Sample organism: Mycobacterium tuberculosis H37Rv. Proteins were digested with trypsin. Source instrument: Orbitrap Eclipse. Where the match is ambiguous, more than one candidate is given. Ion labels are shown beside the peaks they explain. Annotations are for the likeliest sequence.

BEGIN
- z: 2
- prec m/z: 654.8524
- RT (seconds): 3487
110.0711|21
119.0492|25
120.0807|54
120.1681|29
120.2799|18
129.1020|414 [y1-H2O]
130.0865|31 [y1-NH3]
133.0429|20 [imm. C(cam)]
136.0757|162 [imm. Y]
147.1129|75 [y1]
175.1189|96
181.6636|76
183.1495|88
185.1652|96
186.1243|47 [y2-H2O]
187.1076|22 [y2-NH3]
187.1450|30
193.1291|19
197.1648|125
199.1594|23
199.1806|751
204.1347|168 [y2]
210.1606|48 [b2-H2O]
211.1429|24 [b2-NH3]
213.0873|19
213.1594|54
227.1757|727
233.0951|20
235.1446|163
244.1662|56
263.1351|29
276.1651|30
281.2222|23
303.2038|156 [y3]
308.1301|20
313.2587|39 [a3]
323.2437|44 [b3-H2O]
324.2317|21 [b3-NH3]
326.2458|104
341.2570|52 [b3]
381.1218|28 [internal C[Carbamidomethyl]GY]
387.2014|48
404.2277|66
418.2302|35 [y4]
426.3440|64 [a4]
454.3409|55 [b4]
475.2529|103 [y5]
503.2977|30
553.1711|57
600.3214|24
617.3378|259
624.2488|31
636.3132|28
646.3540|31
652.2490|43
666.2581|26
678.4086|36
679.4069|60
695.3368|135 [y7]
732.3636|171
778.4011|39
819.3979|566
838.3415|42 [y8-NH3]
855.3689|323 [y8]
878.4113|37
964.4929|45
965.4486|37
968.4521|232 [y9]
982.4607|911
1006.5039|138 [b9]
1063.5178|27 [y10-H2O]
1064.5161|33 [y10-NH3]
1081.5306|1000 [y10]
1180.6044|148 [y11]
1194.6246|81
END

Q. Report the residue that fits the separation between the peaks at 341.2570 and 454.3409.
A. The separation is 113.0839, consistent with leucine or isoleucine (L/I) at residue mass 113.0841.

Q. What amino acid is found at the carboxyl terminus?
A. Lysine (K).

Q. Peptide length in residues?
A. 12 residues in total.

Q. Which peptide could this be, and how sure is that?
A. KVLIC[Carbamidomethyl]GYGDVGK (confident, 99%)
Another precursor seems to contribute: ILVYSDNVQTR (2+), giving 175.1189 = y1, 227.1757 = b2, 276.1651 = y2, 326.2458 = b3, 404.2277 = y3, 503.2977 = y4, 617.3378 = y5, 732.3636 = y6, 819.3979 = y7, 982.4607 = y8